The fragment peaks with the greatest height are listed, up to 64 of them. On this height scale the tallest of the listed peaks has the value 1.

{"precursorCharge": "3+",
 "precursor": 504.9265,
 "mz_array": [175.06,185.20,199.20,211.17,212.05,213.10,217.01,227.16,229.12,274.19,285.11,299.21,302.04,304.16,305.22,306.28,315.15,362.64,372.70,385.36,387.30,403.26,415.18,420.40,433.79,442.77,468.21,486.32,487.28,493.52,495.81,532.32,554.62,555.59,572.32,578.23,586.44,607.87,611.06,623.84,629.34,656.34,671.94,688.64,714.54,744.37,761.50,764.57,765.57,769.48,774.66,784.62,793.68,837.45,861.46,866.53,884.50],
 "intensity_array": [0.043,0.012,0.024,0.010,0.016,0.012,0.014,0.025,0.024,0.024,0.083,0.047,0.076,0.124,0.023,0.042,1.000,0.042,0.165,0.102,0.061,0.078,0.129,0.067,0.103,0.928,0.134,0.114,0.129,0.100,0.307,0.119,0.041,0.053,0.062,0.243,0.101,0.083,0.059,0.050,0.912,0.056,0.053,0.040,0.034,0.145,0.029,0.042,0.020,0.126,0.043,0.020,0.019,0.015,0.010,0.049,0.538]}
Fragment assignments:
ion	m/z
y1	175.06
b2	299.21
y5++	315.15
y6++	372.70
b6++	385.36
y3	403.26
b7-H2O++	433.79
b7++	442.77
y8++	493.52
y4	532.32
y10++	607.87
y5	629.34
b5	656.34
y11++	671.94
y6	744.37
b6	769.48
b7-H2O	866.53
b7	884.50
ID: (cam)-IKVEELDPENNR
Estimated confidence: 85%
Close rivals: none of these, probability 15%
Error: -0.2 ppm
Intensity explained: 66%
Backbone bonds with an ion: 9 of 11
From protein: Small ribosomal subunit protein bS1 (rpsA, Q99U14)
Location: 156-167
Neutral mass: 1511.758 Da

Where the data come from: Species of origin: Staphylococcus aureus subsp. aureus str. Newman. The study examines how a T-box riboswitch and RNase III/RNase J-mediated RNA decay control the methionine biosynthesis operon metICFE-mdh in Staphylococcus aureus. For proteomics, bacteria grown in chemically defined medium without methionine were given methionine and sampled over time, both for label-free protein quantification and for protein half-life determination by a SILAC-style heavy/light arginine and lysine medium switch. Conditions of this sample: strain: Newman; material: cells; medium: chemically defined medium without methionine; treatment: methionine addition after methionine deprivation; dose: 10 mM methionine. Protein cleavage by trypsin. Low-resolution MS/MS; allow 0.5 m/z on fragment masses.